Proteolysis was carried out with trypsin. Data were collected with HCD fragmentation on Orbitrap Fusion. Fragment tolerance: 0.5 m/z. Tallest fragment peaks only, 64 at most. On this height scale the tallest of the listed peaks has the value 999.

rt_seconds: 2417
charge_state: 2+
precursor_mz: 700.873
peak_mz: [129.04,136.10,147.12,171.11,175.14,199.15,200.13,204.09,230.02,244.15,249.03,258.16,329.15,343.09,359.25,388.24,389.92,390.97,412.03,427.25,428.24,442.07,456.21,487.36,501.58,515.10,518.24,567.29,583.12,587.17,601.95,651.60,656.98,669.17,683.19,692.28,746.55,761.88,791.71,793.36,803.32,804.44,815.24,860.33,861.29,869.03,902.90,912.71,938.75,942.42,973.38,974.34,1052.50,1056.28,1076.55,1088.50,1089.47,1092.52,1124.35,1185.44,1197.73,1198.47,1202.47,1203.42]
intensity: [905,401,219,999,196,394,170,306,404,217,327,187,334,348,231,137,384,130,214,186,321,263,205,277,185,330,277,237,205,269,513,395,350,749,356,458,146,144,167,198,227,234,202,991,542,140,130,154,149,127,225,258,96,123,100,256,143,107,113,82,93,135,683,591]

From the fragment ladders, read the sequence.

Precursor m/z 700.873 at 2+ works out to 1399.731 Da neutral mass.

y ladder (C-terminus first), start = water + proton (19.018):
y1 147.12: +128.10 = K/Q
y2 204.09: +56.97 = G
y ion 389.92: +185.83 = a gap consistent with W, or A + D, or E + G, or S + V
y ion 518.24: +128.32 = K/Q
y ion 746.55: +228.31 = a gap consistent with D + L/I, or E + V, or M + P, or N + N
y ion 803.32: +56.77 = G
y ion 860.33: +57.01 = G
y ion 973.38: +113.05 = L/I
y ion 1088.50: +115.12 = D
y ion 1202.47: +113.97 = N
Step from the final y ion to the whole peptide (MH+): 198.27 = a gap consistent with P + T, or V + V

Here is the b series, read from the N-terminus and starting from a proton (1.007):
b2 199.15: +198.14 = a gap consistent with P + T, or V + V
b4 428.24: +229.09 = a gap consistent with D + N, or K/Q + T
b ion 1197.73: +769.49 = a stretch that the mass alone does not identify
The last b ion falls 185.00 short of MH+ minus water, which corresponds to a gap consistent with A + N, or G + K/Q

What the steps support is <198.14>NDLGG<228.31>(K/Q)<185.83>G(K/Q); they leave the rest open. Mass does not tell L from I, so L stands for either.

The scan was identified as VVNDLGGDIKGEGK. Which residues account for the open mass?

198.14 Da is VV, whose residues add up to 198.137.
228.31 Da is DI, whose residues add up to 228.111.
185.83 Da is GE, whose residues add up to 186.064.
Total: 1399.731 Da calculated, 1399.731 Da from the precursor.

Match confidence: almost certain, 99%
Peaks accounted for: y1 147.12, y2 204.09, y4 389.92, y5 518.24, y7 746.55, y8 803.32, y9 860.33, y10 973.38, y10^2+ 487.36, y11 1088.50, y12 1202.47, y12^2+ 601.95, y13^2+ 651.60, b2 199.15, b4 428.24, b12 1197.73, y1-H2O 129.04, y12-NH3 1185.44, a2 171.11, y4 13C 390.97, y9 13C 861.29, y11 13C 1089.47, y12 13C 1203.42